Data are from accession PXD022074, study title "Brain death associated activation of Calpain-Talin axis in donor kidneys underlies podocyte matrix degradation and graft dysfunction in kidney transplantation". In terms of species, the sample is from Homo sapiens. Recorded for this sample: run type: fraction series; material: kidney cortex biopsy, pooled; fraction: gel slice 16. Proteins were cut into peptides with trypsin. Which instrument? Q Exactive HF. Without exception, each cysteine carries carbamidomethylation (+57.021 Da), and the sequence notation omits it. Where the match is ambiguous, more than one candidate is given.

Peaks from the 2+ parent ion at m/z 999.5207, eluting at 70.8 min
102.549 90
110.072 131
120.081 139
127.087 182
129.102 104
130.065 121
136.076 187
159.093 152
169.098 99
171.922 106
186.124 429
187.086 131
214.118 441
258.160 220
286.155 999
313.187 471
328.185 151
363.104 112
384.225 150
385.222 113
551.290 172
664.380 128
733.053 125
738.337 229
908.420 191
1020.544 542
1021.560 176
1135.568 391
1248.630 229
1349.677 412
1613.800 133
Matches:
1. VWVTYTLDGGELIVNYR (confidence 90%)
PTMs: none
Precursor error: +0.5 ppm
Matched intensity: 54%
Bonds covered: 6 of 16
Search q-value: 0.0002
Precursor neutral mass: 1997.027 Da
Stretches of unproven order: V1-W2, T4-L7, G9-L12, V14-R17
Explained peaks: 286.155 [b2] | 1020.544 [y9] | 214.118 [internal VN] | 186.124 [internal VN-CO] | 1135.568 [y10] | 258.160 [a2] | 136.076 [imm. Y] | 551.290 [y4] | 159.093 [imm. W] | 1613.800 [y14] | 664.380 [y5] | 385.222 [b3]